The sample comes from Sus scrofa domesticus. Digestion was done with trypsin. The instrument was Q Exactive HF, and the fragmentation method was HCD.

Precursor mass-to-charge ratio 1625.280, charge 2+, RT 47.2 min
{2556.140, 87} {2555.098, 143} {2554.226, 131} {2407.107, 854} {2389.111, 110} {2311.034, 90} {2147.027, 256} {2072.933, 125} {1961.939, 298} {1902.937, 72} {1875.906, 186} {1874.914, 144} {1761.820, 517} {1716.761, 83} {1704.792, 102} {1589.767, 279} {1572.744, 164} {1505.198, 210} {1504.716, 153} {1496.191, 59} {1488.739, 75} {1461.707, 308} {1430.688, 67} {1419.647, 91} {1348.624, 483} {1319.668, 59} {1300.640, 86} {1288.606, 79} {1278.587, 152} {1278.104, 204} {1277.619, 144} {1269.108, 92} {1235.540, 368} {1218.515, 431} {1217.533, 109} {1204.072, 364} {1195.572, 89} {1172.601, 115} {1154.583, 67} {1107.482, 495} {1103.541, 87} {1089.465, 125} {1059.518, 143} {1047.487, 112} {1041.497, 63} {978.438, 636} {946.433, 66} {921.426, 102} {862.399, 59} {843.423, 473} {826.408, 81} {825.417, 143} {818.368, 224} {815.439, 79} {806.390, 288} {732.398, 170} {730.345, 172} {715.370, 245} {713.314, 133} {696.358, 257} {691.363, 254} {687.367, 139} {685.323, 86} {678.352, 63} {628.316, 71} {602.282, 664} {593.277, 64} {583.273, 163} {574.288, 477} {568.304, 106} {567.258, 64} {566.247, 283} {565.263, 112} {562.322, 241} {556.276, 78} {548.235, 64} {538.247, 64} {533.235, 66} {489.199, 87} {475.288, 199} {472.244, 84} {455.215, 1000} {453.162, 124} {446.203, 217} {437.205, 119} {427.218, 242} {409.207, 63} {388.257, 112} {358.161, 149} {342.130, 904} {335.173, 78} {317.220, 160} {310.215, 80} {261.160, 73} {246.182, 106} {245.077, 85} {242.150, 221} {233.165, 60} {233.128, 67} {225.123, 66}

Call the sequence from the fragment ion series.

Precursor (2+) at m/z 1625.280: neutral mass 3248.545 Da.

y ladder, starting at 19.018 for water plus a proton, read from the C-terminus:
y2 246.182: +227.164 = maybe K + V; order not shown
y3 317.220: +71.038 = A
y4 388.257: +71.037 = A
y5 475.288: +87.031 = S
y6 562.322: +87.034 = S
y7 691.363: +129.041 = E
y8 806.390: +115.027 = D
y9 921.426: +115.036 = D
y10 978.438: +57.012 = G
y11 1107.482: +129.044 = E
y12 1235.540: +128.058 = Q
y13 1348.624: +113.084 = L/I
y14 1461.707: +113.083 = L/I
y15 1589.767: +128.060 = Q
y16 1704.792: +115.025 = D
y17 1761.820: +57.028 = G
y18 1874.914: +113.094 = L/I
y19 1961.939: +87.025 = S
y21 2147.027: +185.088 = maybe A + N, or G + Q; order not shown
y(n) 2554.226: +407.199 = an unassigned stretch
Spacing between the final y ion and MH+: 695.33 = an unassigned stretch

Reading from the N-terminal end, the b series starts at a proton (1.007):
b2 242.150: +241.143 = maybe L/I + Q; order not shown
b(n) 583.273: +341.123 = an unassigned stretch
b(n) 696.358: +113.085 = L/I
b(n) 843.423: +147.065 = F
b(n) 1103.541: +260.118 = maybe L/I + M(+15.99), or P + Y; order not shown
b(n) 1288.606: +185.065 = maybe A + N, or G + Q; order not shown
b(n) 1488.739: +200.133 = maybe L/I + S, or T + V; order not shown

Combined: {241.143}{341.123}LF{260.118}{185.065}SLGDQLLQEGDDESSAA{227.164}. These steps give only the mass of each gap. L is written for L/I.

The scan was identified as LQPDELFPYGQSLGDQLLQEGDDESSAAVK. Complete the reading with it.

LQ accounts for the 241.143 gap (calc. 241.143).
PDE accounts for the 341.123 gap (calc. 341.122).
PY accounts for the 260.118 gap (calc. 260.116).
GQ accounts for the 185.065 gap (calc. 185.080).
VK accounts for the 227.164 gap (calc. 227.163).
The peptide's calculated mass is 3248.536 Da.

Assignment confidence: 0.99
Annotated peaks: b2-NH3 = 225.123; int LF-CO = 233.165; b2 = 242.150; int DE = 245.077; y2 = 246.182; int LF = 261.160; y3 = 317.220; int PDE = 342.130; int DEL = 358.161; y4 = 388.257; b4-NH3 = 437.205; int PYGQ = 446.203; int PDEL = 455.215; y5 = 475.288; int PYGQS = 533.235; y6 = 562.322; b5-H2O = 565.263; b5-NH3 = 566.247; b5 = 583.273; int PDELF = 602.282; b6-H2O = 678.352; y7 = 691.363; b6 = 696.358; y8 = 806.390; b7-H2O = 825.417; b7-NH3 = 826.408; b7 = 843.423; y9 = 921.426; y10 = 978.438; y11-H2O = 1089.465; b9 = 1103.541; y11 = 1107.482; y23-NH3++ = 1195.572; y23++ = 1204.072; y12-H2O = 1217.533; y12-NH3 = 1218.515; y12 = 1235.540; y24++ = 1277.619; b11 = 1288.606; y13 = 1348.624; y14 = 1461.707; b13 = 1488.739; y28-NH3++ = 1496.191; y28++ = 1504.716; y15-NH3 = 1572.744; y15 = 1589.767; y16 = 1704.792; y17 = 1761.820; y18 = 1874.914; y18 iso1 = 1875.906; y19 = 1961.939; y21 = 2147.027; y23-H2O = 2389.111; y23 = 2407.107; y24 = 2554.226